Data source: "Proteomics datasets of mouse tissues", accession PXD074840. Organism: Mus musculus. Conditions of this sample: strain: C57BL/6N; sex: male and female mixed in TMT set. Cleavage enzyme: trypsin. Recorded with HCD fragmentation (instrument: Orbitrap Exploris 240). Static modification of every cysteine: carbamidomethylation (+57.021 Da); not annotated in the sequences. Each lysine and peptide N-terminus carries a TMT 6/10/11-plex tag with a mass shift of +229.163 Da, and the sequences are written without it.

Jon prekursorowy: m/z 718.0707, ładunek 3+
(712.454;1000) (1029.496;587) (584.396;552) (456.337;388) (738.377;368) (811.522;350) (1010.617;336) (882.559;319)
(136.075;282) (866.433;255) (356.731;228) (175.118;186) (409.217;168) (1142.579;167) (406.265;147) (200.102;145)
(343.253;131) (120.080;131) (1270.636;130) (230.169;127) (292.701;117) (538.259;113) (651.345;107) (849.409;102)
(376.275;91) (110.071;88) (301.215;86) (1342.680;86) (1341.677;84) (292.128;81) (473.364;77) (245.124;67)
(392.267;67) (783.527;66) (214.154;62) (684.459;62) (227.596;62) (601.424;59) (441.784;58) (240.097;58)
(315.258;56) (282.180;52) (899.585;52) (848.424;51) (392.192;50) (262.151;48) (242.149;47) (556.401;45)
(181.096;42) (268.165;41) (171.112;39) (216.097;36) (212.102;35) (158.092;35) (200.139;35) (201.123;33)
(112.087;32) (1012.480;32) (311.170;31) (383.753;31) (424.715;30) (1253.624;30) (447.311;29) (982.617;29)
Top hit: LLQQVAQIYQSIEFSR
Reliability: 99%
Elemental formula: C95[13C]4H159N24[15N]O28; Intensity explained: 83%; Source protein: Eukaryotic translation initiation factor 3 subunit A (Eif3a, P23116); Position in protein: 439-454; Organism: Mus musculus; Order not fixed by the main ion series: none
Marked peaks: immonium R-NH3 112.087, immonium F 120.080, immonium Y 136.075, y1-NH3 158.092, internal VA 171.112, y1 175.118, internal AQ 200.102, internal SI 201.123, internal LQ-CO 214.154, internal QS 216.097, whole tag 230.169, internal LQ 242.149, y2-NH3 245.124, y2 262.151, internal YQ 292.128, a1 315.258, b1 343.253, y3-NH3 392.192, y3 409.217, y7-H2O²⁺ 424.715, b2 456.337, y4 538.259, a3 556.401, b3 584.396, y5 651.345, a4 684.459, b4 712.454, y6 738.377, a5 783.527, b5 811.522, y7-H2O 848.424, y7-NH3 849.409, y7 866.433, b6 882.559, a7 982.617, b7 1010.617, y8-NH3 1012.480, y8 1029.496, y9 1142.579, y10-NH3 1253.624, y10 1270.636, y11 1341.677, y11 13C 1342.680